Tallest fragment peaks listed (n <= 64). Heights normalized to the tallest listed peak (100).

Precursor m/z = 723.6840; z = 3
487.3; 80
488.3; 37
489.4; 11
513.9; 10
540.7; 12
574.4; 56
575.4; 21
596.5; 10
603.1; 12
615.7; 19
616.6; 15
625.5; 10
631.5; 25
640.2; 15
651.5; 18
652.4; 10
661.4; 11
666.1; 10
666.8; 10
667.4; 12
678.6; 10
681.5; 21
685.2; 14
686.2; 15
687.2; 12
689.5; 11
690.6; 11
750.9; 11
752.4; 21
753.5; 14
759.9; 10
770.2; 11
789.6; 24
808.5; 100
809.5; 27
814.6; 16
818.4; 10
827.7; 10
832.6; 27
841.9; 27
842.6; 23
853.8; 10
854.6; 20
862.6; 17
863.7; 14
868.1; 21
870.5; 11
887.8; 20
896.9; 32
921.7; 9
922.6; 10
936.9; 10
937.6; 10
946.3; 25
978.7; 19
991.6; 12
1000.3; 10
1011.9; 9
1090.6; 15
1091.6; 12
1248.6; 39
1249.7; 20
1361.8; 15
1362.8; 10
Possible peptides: {"FMVGPIGC(+57.02)EVTGISFSPDQK": "very high"}
Molecular formula: C96H149N23O30S2
Calculated monoisotopic mass: 2168.0282 Da
Error: +0.9 ppm
Measured neutral mass: 2168.030 Da
Residues the ladder does not order: F1-M2, P5-E9, S14-F15, P17-K20
Marked peaks: 487.3 y4, 574.4 y5, 575.4 y5+i, 596.5 b11(2+), 681.5 b13(2+), 789.6 b15-H2O(2+), 808.5 y7, 809.5 y7+i, 841.9 b16(2+), 868.1 y16(2+), 896.9 y17(2+), 921.7 y8, 946.3 y18(2+), 978.7 y9, 991.6 b9, 1011.9 y19(2+) or b19(2+), 1090.6 b10, 1091.6 b10+i, 1248.6 b12, 1249.7 b12+i, 1361.8 b13, 1362.8 b13+i

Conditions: Proteins were subjected to digestion with trypsin. The fragment scans are low resolution (about ±0.5 m/z).